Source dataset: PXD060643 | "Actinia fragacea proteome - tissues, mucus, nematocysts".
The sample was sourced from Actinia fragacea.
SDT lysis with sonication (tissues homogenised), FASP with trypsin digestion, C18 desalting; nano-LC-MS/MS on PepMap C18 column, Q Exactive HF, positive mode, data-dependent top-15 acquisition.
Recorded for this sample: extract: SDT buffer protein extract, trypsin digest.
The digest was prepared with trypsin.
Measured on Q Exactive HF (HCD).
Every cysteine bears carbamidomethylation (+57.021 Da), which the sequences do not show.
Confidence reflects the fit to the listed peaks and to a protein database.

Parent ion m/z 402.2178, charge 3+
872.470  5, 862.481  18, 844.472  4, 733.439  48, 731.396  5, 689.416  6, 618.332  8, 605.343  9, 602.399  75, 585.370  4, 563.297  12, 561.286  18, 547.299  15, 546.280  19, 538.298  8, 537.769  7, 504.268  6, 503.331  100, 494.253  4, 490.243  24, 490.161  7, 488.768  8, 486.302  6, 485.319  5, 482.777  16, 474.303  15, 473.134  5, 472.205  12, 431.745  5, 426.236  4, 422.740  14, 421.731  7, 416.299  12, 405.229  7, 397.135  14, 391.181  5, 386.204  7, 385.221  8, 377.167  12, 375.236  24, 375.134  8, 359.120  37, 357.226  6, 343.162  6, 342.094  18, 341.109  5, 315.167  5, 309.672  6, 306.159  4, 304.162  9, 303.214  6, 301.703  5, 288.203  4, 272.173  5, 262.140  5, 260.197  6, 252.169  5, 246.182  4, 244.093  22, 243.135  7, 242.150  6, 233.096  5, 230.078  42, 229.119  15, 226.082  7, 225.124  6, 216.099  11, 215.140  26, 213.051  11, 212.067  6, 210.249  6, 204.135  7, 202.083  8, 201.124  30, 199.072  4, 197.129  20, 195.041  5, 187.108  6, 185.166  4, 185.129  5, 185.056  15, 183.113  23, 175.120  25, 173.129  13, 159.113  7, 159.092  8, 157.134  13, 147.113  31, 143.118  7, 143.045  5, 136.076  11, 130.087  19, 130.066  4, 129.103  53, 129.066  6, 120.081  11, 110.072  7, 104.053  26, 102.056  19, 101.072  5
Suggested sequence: LDNEMVSLRK 99%
Mods: none; Molecular formula: C50H89N15O17S; Theoretical neutral mass: 1203.6282 Da; Bond coverage: 9 of 9; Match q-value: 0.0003; From protein: Major antigen-like (LOC116302485, A0A6P8ILG1); Neutral mass: 1203.632 Da; Peptide ends: one end was not made by the enzyme; Residues whose order the peaks leave open: none
Peak annotations: 102.056 = imm E, 104.053 = imm M, 129.103 = y1-H2O, 130.087 = y1-NH3, 147.113 = y1, 201.124 = a2, 229.119 = b2, 252.169 = y4^2+, 301.703 = y5^2+, 303.214 = y2, 315.167 = a3, 341.109 = DNE-H2O internal, 343.162 = b3, 357.226 = SLR internal, 359.120 = DNE internal, 375.134 = NEM internal, 416.299 = y3, 422.740 = y7-H2O^2+, 431.745 = y7^2+, 472.205 = b4, 485.319 = y4-H2O, 486.302 = y4-NH3, 488.768 = y8^2+, 490.161 = DNEM internal, 503.331 = y4, 537.769 = y9-NH3^2+, 546.280 = y9^2+, 585.370 = y5-NH3, 602.399 = y5, 733.439 = y6, 844.472 = y7-H2O, 862.481 = y7